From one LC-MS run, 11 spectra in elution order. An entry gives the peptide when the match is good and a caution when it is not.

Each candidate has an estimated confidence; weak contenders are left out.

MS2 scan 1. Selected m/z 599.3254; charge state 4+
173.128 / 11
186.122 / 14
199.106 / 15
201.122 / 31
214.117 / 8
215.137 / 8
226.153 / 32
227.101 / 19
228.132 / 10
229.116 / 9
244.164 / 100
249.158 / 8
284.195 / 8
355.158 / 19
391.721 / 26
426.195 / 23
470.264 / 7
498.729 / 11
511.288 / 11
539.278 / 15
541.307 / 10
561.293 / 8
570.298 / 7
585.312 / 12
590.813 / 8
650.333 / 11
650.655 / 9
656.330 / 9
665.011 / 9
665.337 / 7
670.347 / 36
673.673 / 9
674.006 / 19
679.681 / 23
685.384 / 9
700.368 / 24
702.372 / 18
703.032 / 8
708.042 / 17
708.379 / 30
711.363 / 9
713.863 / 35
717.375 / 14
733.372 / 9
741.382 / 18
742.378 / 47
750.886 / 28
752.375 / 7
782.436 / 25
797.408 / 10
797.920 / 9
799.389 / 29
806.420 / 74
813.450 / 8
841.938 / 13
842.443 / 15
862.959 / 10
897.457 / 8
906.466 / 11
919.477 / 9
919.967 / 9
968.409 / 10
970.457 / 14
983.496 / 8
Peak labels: 244.164 is y2 +PK; 685.384 is y6; 782.436 is y7 +P; 391.721 is y7^2; 470.264 is b4; 541.307 is b5 +A; 670.347 is b6 +E; 799.389 is b7 +E; 585.312 is b10^2 +ITR; 713.863 is b12^2 +QE; 742.378 is b13^2 +G; 806.420 is b14^2 +K; 570.298 is b15^3 +P; 983.496 is b17^2 +EQ; 679.681 is b18^3 +A; 717.375 is b19^3 +I; 226.153 is y2-H2O; 733.372 is b13-H2O^2; 797.408 is b14-H2O^2; 186.122 is internal GK; 199.106 is internal PE-CO; 215.137 is internal IT; 227.101 is internal PE; 355.158 is internal PEQ; 426.195 is internal PEQA; 539.278 is internal PEQAI
Candidate: ERAIAEEITRQEGKPEQAIPK picked at isotope +1, 0.99
Chemical formula: C102H173N31O35 | Calculated mass: 2392.2710 Da | Precursor neutral mass: 2393.272 Da (M+1 peak)

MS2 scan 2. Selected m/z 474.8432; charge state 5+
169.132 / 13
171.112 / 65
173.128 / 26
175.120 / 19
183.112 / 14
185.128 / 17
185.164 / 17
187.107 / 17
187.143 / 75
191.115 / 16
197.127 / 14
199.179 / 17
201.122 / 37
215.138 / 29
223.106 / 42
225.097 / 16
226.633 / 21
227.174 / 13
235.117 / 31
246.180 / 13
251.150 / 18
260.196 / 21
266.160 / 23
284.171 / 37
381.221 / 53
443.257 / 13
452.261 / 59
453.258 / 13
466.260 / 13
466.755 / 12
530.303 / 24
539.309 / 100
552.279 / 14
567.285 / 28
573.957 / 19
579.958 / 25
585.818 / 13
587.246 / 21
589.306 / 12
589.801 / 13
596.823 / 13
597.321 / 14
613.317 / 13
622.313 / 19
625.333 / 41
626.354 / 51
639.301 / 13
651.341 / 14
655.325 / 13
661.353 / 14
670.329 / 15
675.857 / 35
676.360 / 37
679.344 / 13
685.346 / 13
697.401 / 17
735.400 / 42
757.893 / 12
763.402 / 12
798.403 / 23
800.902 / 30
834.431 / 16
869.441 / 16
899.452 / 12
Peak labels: 284.171 is y2 +HK; 381.221 is y3 +P; 191.115 is y3^2; 452.261 is y4 +A; 226.633 is y4^2; 567.285 is y5 +D; 539.309 is y9^2; 596.823 is y10^2 +D; 625.333 is y11^2 +G; 675.857 is y12^2 +T; 800.902 is y14^2 +SY; 869.441 is y15^2 +H; 579.958 is y15^3; 651.341 is y17^3 +TI; 171.112 is b2 +GI; 266.160 is y2-H2O; 530.303 is y9-H2O^2; 597.321 is y10^2 iso1; 676.360 is y12^2 iso1
Candidate: GIM[+15.9949]TTIHSYTGDQR[+14.0157]VLDAPHK, 0.75 or GIM[+15.9949]TTIHSYTGDQRVLD[+14.0157]APHK, 0.05
The doubt is over which residue is modified.
Precursor neutral mass: 2369.180 Da

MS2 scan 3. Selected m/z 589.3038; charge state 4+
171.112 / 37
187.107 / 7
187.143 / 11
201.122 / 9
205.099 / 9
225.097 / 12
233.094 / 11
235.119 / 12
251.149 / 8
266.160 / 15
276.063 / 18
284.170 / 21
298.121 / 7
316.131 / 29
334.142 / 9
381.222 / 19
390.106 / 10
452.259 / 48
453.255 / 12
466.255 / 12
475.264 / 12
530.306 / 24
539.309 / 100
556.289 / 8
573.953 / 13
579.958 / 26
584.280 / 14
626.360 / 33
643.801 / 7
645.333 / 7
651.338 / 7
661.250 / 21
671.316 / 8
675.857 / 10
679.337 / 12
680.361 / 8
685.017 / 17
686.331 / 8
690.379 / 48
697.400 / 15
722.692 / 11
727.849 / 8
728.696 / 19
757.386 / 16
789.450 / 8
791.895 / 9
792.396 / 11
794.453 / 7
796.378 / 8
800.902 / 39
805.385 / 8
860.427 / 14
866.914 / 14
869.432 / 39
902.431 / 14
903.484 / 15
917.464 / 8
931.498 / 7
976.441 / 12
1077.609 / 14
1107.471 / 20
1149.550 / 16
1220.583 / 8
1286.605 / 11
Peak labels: 284.170 is y2 +HK; 381.222 is y3 +P; 452.259 is y4 +A; 1077.609 is y9; 539.309 is y9^2; 675.857 is y12^2 +TGD; 757.386 is y13^2 +Y; 800.902 is y14^2 +S; 869.432 is y15^2 +H; 579.958 is y15^3; 651.338 is y17^3 +TI; 685.017 is y18^3 +T; 728.696 is y19^3 +M; 171.112 is b2 +GI; 266.160 is y2-H2O; 530.306 is y9-H2O^2; 791.895 is y14-H2O^2; 792.396 is y14-NH3^2; 860.427 is y15-H2O^2; 917.464 is y16-NH3^2; 205.099 is internal MT-CO; 225.097 is internal HS; 233.094 is internal MT; 235.119 is internal PH; 251.149 is internal IH; 316.131 is internal MTT-H2O; 334.142 is internal MTT
Candidate: GIMTTIHSYTGDQR[+14.0157]VLDAPHK, 0.60 or GIMTTIHSYTGDQRVLD[+14.0157]APHK, 0.25
The doubt is over which residue is modified.
Precursor neutral mass: 2353.186 Da

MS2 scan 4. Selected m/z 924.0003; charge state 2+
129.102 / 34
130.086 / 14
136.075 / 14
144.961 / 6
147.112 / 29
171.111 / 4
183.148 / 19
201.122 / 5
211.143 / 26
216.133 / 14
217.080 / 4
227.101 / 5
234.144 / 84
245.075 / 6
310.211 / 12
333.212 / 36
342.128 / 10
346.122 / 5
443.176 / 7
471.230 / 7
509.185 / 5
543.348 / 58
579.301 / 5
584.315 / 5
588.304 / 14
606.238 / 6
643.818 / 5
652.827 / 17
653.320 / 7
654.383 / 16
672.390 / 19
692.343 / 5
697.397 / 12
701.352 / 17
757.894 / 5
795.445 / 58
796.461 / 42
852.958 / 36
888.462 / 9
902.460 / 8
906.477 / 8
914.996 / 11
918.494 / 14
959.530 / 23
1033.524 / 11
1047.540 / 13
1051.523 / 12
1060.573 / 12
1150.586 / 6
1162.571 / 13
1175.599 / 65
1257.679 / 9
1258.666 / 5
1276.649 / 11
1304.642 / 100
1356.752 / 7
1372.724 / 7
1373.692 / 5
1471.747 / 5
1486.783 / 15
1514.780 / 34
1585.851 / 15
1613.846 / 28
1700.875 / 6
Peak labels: nothing assigned
Candidate: none found
Precursor neutral mass: 1845.986 Da

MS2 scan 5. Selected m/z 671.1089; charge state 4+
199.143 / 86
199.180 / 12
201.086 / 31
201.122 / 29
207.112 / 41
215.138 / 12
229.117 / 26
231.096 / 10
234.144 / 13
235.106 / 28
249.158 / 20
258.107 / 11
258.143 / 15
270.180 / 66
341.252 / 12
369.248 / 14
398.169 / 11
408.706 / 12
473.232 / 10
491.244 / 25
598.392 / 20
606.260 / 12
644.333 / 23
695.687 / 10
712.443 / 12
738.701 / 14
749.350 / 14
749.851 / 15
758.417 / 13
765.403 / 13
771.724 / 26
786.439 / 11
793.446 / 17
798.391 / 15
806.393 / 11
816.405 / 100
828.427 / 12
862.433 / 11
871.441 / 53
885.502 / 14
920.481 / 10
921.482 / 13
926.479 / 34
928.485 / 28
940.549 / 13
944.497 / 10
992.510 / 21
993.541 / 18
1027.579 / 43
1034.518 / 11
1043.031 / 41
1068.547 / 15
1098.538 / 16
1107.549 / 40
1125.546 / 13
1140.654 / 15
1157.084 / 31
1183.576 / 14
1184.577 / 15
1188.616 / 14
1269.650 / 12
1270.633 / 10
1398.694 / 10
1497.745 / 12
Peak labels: nothing assigned
Candidate: none found
Precursor neutral mass: 2680.406 Da

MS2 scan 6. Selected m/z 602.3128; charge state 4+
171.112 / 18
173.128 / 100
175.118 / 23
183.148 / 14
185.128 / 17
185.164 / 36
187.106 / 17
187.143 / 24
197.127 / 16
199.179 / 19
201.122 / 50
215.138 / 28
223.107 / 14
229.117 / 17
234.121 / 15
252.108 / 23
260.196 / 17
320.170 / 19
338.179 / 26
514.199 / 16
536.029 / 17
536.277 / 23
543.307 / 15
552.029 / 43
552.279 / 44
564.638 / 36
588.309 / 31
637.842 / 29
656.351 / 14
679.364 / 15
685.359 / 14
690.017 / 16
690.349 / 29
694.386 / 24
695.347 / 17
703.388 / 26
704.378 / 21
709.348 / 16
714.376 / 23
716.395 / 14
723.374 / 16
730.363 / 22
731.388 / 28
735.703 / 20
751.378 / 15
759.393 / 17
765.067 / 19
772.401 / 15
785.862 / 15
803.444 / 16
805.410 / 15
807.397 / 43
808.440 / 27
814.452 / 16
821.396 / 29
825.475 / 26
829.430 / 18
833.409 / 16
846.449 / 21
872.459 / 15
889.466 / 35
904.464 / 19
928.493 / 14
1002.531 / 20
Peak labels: 703.388 is y6; 889.466 is y7 +W; 846.449 is y14^2; 564.638 is y14^3; 690.017 is y17^3 +NFD; 735.703 is y18^3 +H; 552.029 is y18^4; 201.122 is b2 +SL; 338.179 is b3 +H; 709.348 is b12^2; 825.475 is y7-CH4SO; 814.452 is y14-CH4SO^2; 320.170 is b3-H2O; 173.128 is a2; 514.199 is internal HNFD; 552.279 is y18^4 iso1; 690.349 is y17^3 iso1
Candidate: SLHNFDIGRETFVWGRPM[+15.9949]VK picked at isotope +1, 0.25
Precursor neutral mass: 2405.222 Da (M+1 peak)

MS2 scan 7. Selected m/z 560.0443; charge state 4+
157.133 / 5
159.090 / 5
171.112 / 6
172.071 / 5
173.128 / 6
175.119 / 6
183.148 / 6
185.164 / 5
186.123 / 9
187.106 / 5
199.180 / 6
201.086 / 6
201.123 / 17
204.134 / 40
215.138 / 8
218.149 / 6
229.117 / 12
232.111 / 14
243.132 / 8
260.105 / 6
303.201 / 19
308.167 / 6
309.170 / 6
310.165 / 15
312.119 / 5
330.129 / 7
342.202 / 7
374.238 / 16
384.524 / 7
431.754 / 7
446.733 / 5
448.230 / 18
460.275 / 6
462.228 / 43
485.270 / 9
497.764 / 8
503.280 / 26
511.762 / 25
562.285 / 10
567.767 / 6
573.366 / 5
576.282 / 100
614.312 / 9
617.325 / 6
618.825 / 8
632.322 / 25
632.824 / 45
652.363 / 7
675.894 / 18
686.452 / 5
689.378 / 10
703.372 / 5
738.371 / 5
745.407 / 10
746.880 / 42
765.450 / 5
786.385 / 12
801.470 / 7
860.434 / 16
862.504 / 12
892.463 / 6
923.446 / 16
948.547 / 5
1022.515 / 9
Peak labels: nothing assigned
Candidate: unassigned
Precursor neutral mass: 2236.148 Da

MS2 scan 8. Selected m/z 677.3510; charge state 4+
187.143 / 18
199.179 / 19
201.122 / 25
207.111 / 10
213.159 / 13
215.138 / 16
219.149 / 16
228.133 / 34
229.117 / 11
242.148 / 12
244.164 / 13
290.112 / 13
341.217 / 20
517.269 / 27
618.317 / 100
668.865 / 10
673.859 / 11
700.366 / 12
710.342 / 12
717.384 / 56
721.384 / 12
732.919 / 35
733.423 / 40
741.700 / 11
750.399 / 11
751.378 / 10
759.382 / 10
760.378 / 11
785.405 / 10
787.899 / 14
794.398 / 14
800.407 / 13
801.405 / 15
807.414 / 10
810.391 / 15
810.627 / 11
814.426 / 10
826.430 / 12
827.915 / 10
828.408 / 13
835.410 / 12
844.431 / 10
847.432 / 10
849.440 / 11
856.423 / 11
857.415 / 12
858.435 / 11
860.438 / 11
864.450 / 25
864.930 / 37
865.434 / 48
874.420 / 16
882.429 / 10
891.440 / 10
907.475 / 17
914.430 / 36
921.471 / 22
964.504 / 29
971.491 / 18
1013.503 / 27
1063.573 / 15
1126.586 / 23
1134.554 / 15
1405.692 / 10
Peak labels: 517.269 is y4; 618.317 is y5 +T; 717.384 is y6 +V; 864.450 is y7 +F; 759.382 is b7; 721.384 is b13^2; 807.414 is b15^2 +GD; 864.930 is b16^2 +D; 921.471 is b17^2 +L; 801.405 is b22^3; 844.431 is b23^3 +E; 700.366 is y6-NH3; 847.432 is y7-NH3; 794.398 is y14-NH3^2; 907.475 is y16-H2O^2; 856.423 is b16-NH3^2; 341.217 is internal VQL; 865.434 is b16^2 iso1
Candidate: AMTERLGDKVQLVGDDLFVTNVER picked at isotope +1, 0.85
Chemical formula: C116H193N33O39S | Calculated mass: 2704.3854 Da | Precursor neutral mass: 2705.375 Da (M+1 peak)

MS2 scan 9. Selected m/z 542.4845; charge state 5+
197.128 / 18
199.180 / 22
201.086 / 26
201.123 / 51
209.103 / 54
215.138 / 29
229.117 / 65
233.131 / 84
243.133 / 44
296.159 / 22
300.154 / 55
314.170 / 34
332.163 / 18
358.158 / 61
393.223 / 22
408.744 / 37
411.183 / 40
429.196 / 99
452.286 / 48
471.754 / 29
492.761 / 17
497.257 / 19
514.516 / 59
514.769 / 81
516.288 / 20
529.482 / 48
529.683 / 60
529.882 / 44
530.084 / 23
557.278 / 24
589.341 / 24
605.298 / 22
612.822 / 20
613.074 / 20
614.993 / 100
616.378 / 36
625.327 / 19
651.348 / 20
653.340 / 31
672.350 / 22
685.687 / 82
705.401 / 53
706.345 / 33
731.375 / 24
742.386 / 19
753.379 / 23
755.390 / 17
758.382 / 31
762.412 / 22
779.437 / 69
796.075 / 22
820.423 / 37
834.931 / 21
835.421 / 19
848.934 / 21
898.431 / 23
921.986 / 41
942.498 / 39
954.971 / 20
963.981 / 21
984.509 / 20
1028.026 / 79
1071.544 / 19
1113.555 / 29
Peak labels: 616.378 is y5; 779.437 is y6 +Y; 942.498 is y7 +Y; 471.754 is y7^2; 1071.544 is y8 +E; 762.412 is y12^2; 921.986 is y14^2 +YR; 614.993 is y14^3; 1028.026 is y16^2 +PD; 685.687 is y16^3; 731.375 is y17^3 +H; 332.163 is b3 +M[+15.9949]IA; 516.288 is b5 +LA; 653.340 is b6 +H; 197.128 is b2-CH4SO; 452.286 is b5-CH4SO; 589.341 is b6-CH4SO; 233.131 is a2; 529.482 is p-CH4SO^5; 393.223 is internal ALAH; 742.386 is internal PDYRPL; 529.683 is p-CH4SO^5 iso1; 529.882 is p-CH4SO^5 iso2; 530.084 is p-CH4SO^5 iso3
Candidate: M[+15.9949]IALAHPDYRPLLEEYYERALK picked at isotope +1, 0.90
Chemical formula: C124H191N31O35S | Calculated mass: 2706.3840 Da | Precursor neutral mass: 2707.386 Da (M+1 peak)

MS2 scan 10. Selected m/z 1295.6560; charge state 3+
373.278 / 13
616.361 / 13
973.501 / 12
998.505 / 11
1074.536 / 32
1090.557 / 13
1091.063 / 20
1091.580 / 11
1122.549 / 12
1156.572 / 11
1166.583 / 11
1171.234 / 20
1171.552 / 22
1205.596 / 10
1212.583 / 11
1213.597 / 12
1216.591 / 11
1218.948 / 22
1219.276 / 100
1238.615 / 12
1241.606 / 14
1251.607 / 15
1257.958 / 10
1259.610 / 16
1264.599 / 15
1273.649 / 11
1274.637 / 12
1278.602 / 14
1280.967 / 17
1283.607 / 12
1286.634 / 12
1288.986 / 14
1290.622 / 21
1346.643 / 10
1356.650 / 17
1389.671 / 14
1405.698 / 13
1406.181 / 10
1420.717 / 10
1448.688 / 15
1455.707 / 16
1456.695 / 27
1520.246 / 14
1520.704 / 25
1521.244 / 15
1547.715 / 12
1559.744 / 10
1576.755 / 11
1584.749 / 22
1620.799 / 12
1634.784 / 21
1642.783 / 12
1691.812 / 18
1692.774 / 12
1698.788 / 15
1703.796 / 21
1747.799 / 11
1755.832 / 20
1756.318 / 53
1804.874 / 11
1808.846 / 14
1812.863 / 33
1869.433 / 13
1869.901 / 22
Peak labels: 373.278 is y3 +ILK; 616.361 is y5 +NE; 973.501 is y8 +EEV; 1090.557 is y19^2; 1356.650 is y25^2; 1218.948 is y34^3; 1074.536 is b10; 1703.796 is b17; 1406.181 is b27^2; 1455.707 is b28^2 +V; 1520.246 is b29^2 +E; 1584.749 is b30^2 +E; 1755.832 is b33^2 +VNE; 1346.643 is b26-H2O^2; 1288.986 is p-H2O^3; 1091.063 is y19^2 iso1; 1219.276 is y34^3 iso1
Candidate: LDGYAMRAPVPTGSATDLTFTASRETTVEEVNEILK picked at isotope +2, 0.55
Precursor neutral mass: 3883.946 Da (M+2 peak)

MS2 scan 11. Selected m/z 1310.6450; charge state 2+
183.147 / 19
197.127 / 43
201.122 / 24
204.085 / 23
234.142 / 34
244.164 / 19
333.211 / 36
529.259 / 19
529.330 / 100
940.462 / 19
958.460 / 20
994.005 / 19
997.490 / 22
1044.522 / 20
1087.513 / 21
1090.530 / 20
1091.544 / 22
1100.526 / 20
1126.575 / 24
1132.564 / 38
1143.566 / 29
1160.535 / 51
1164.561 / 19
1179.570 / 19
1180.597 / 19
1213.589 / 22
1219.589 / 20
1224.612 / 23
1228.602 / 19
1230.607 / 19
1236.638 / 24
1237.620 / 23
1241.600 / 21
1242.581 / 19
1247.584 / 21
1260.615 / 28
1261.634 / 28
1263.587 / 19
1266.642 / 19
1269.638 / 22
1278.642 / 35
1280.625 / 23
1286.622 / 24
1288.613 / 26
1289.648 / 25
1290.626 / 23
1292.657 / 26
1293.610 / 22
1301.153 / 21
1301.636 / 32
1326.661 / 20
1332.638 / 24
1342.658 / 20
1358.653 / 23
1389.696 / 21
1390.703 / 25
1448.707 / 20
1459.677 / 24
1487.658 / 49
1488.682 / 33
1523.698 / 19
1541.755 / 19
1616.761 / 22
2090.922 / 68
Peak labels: 234.142 is y2 +SK; 333.211 is y3 +V; 529.330 is y5 +PV; 1132.564 is y10; 1261.634 is y11 +E; 1179.570 is y20^2; 940.462 is b7; 997.490 is b8 +G; 1160.535 is b9 +Y; 1358.653 is b11 +PT; 1487.658 is b12 +E; 2090.922 is b17; 1459.677 is a12; 1301.153 is p-H2O^2; 1301.636 is p-NH3^2
Candidate: NFLRMMFGYPTEPYEVDPVVSK picked at isotope +1, 0.85
Chemical formula: C121H179N27O34S2 | Calculated mass: 2618.2549 Da | Precursor neutral mass: 2619.275 Da (M+1 peak)

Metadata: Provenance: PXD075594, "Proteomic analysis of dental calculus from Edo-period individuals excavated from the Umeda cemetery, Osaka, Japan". Recorded for this sample: organism: Homo sapiens; material: dental calculus (archaeological). Proteolysis: trypsin. Setup: Q Exactive Plus, HCD.